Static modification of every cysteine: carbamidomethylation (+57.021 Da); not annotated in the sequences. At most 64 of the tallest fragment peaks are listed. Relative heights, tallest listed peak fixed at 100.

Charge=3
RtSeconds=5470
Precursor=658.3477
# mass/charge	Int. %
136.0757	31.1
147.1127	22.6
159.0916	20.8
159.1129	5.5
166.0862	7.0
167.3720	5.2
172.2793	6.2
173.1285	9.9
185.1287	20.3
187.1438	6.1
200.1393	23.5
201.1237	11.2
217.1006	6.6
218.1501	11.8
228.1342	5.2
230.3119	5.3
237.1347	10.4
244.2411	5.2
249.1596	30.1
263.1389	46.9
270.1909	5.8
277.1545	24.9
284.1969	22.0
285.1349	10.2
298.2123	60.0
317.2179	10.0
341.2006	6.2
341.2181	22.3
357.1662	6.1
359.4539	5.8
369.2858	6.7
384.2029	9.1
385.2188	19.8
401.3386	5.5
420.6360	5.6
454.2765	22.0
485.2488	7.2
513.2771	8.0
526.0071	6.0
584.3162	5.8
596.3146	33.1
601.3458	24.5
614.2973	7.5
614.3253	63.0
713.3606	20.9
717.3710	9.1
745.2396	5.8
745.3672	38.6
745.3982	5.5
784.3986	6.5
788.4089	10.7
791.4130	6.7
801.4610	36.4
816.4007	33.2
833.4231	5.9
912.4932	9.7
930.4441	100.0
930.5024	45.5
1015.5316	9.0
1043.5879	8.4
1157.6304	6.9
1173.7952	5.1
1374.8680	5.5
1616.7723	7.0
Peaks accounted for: y1 +K at 147.11 | y2 +A at 218.15 | y3 +V at 317.22 | y3²⁺ at 159.11 | y4 +H at 454.28 | y5 +F at 601.35 | y7 +SL at 801.46 | y8 +E at 930.50 | y9 +I at 1043.59 | y10 +N at 1157.63 | b2 +RL at 270.19 | b3 +D at 385.22 | b4 +Q at 513.28 | b5 +T at 614.33 | b6 +M at 745.37 | b7 +A at 816.40 | b8 +N at 930.44 | y2-H2O at 200.14 | y2-NH3 at 201.12 | y5-NH3 at 584.32 | y8-H2O at 912.49 | b5-H2O at 596.31 | a6 at 717.37 | a7 at 788.41 | internal NI at 228.13 | internal HV at 237.13 | internal FH at 285.13 | internal FHV at 384.20 | internal SLFH at 485.25
Top hit: RLDQTMANIESLFHVAK (0.99)
Chemical formula: C86H141N25O26S
Mass error: +0.6 ppm
Matched intensity: 57%
Backbone bonds with an ion: 14 of 16
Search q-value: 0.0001
Neutral mass: 1972.021 Da

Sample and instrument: Digestion protease: trypsin. Recorded on Q Exactive.